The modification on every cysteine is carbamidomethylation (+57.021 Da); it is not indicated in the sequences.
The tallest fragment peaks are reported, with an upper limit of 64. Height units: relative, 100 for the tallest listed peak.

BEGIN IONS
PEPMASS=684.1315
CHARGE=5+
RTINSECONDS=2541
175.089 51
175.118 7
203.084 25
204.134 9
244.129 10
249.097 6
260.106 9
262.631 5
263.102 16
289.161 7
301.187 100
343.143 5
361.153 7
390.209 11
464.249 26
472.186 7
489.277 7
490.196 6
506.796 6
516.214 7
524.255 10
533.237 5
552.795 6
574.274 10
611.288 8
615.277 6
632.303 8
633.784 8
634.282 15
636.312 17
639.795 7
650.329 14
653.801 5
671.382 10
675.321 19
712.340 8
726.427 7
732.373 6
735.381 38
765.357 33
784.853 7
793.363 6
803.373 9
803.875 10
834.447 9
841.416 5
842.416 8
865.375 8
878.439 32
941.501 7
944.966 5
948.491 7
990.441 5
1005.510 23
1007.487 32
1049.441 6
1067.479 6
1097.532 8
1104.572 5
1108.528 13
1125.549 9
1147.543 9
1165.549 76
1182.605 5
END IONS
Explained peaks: 175.118 is y1 +R, 524.255 is y4 +PHD, 262.631 is y4 2+, 611.288 is y5 +S, 712.340 is y6 +T, 803.373 is y14 2+, 944.966 is y17 2+ +GII, 793.363 is b14 2+, 249.097 is b2-NH3, 633.784 is b11-H2O 2+, 634.282 is b11-NH3 2+, 784.853 is b14-NH3 2+, 803.875 is y14 2+ M+1
Sequence: QHYYGSHPSINPFGIIPHGPNIDYTSPHDR
Certainty: probable, 90%
Next best: none
PTMs: none | Chemical formula: C155H218N44O45 | Calculated mass: 3415.6123 Da | Precursor error: +2.6 ppm | Intensity explained: 12% | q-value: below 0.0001 | Neutral mass: 3415.621 Da | Order taken from the database: Q1-F13, P17-Y24, P27-D29
Apparently also in the isolation window: AMGTEIDWYPGK [z=2] - 203.084 is b2, 204.134 is y2, 260.106 is b3, 301.187 is y3, 361.153 is b4, 464.249 is y4, 490.196 is b5, 650.329 is y5, 765.357 is y6, 878.439 is y7, 1007.487 is y8, 1108.528 is y9, 1165.549 is y10

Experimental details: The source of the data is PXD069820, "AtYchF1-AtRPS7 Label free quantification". organism=Arabidopsis thaliana. Sample details: material: whole seedlings; time: 11 days old. The peptides come from proteins digested with trypsin. Instrument used: Orbitrap Fusion Lumos. Fragmentation used: HCD.